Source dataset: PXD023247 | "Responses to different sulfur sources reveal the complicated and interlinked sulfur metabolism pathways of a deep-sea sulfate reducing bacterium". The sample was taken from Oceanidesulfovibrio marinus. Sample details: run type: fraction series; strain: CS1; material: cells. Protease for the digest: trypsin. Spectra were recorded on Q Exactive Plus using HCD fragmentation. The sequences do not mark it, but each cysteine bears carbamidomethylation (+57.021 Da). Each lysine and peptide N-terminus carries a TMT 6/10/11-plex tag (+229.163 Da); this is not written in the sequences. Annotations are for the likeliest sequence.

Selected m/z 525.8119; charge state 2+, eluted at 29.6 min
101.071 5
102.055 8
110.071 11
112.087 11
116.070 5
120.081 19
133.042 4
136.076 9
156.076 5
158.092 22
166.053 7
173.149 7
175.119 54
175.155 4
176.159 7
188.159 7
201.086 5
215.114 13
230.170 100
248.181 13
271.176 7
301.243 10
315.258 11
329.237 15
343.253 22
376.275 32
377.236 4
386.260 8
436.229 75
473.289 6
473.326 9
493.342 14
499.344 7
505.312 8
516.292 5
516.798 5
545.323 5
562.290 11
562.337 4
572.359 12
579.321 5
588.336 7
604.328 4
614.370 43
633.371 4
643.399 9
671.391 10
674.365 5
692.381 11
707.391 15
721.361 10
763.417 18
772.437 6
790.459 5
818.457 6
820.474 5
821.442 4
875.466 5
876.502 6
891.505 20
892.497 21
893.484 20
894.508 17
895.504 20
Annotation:
175.119 y1 +R
579.321 y5
343.253 b1 +L
692.381 b4 +EGY
763.417 b5 +A
876.502 b6 +L
158.092 y1-NH3
271.176 y2-NH3
674.365 b4-H2O
315.258 a1
102.055 E immonium
112.087 R-NH3 immonium
136.076 Y immonium
230.170 cleaved tag
Proposed sequence: LEGYALR
Estimated confidence: 95%
Theoretical neutral mass: 1049.6072 Da | Precursor mass error: +1.9 ppm | Intensity explained: 33% | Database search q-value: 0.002 | Protein match: Glyceraldehyde-3-phosphate dehydrogenase (gap, A0A6P1ZJK8) | Species: Oceanidesulfovibrio marinus | Precursor neutral mass: 1049.609 Da | Order not fixed by the main ion series: G3-Y4